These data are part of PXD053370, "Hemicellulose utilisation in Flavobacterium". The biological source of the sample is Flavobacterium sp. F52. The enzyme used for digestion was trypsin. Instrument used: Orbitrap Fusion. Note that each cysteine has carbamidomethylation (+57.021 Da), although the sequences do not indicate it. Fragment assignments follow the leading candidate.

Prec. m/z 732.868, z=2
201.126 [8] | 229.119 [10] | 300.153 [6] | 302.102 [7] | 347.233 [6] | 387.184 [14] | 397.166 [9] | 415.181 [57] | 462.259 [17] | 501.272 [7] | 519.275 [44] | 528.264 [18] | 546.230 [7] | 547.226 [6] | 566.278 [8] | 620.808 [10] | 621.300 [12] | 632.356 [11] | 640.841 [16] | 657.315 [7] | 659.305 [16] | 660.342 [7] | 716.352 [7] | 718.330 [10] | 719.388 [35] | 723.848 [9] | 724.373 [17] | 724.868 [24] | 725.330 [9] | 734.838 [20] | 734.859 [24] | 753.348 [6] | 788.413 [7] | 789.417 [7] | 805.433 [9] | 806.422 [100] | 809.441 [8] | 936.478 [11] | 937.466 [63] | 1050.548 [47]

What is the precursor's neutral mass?
M = (m/z − 1.00728) × 2 = 1463.721 Da.

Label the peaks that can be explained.
y3 +SIK 347.233, y4 +N[+0.9840] 462.259, y5 +G 519.275, y6 +L 632.356, y7 +S 719.388, y8 +S 806.422, y9 +M 937.466, y10 +L 1050.548, b2 +ID 229.119, b4 +GE 415.181, b5 +L 528.264, b6 +M 659.305, y5-H2O 501.272, y8-H2O 788.413, b4-H2O 397.166, a2 201.126, a4 387.184, int(GEL) 300.153

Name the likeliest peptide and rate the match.
1) IDGELMSSLGN[+0.9840]SIK: 0.98